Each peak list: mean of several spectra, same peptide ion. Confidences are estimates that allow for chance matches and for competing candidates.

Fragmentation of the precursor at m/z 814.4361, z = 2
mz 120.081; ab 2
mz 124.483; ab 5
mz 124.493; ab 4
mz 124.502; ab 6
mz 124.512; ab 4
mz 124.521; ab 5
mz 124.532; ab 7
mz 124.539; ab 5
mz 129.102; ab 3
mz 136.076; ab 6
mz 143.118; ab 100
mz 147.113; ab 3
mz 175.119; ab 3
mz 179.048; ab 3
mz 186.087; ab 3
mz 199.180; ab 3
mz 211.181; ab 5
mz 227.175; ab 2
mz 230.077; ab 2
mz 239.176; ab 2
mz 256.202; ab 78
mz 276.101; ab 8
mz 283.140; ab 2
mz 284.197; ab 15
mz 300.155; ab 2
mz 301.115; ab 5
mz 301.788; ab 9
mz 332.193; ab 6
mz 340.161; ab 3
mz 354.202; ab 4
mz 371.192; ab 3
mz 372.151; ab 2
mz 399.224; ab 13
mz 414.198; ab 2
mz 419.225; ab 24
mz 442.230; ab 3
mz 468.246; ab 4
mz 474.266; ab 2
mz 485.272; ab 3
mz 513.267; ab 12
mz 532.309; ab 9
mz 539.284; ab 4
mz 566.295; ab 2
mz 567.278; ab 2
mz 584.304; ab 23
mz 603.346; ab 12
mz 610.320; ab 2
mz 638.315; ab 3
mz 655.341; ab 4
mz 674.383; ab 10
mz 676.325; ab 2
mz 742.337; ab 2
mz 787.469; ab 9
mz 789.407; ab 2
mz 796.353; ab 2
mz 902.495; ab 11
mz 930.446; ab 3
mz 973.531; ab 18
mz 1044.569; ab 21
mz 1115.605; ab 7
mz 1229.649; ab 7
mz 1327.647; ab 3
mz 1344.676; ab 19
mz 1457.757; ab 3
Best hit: [+57.0215]-LLDNAAADLAAISGQK (99%)
Elemental formula: C69H118N20O25 | Monoisotopic mass: 1626.8577 Da | Bond coverage: 14 of 15 | Protein match: Large ribosomal subunit protein uL5 (rplE, P62399) | Protein positions: 49-64 | Organism: Escherichia coli
Ion assignments:
* 129.102 = y1-H2O
* 143.118 = a1
* 147.113 = y1
* 186.087 = int(NA)
* 230.077 = int(DN)
* 256.202 = a2
* 284.197 = b2
* 300.155 = int(ADL)
* 301.115 = int(DNA)
* 332.193 = y3
* 371.192 = int(AADL)
* 372.151 = int(DNAA)
* 399.224 = b3
* 414.198 = int(LDNA)
* 419.225 = y4
* 485.272 = a4
* 513.267 = b4
* 532.309 = y5
* 566.295 = b5-H2O
* 567.278 = b5-NH3
* 584.304 = b5
* 603.346 = y6
* 638.315 = b6-NH3
* 655.341 = b6
* 674.383 = y7
* 787.469 = y8
* 902.495 = y9
* 973.531 = y10
* 1044.569 = y11
* 1115.605 = y12
* 1229.649 = y13
* 1327.647 = y14-NH3
* 1344.676 = y14
* 1457.757 = y15

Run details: organism=Escherichia coli. How were the ions fragmented? By HCD.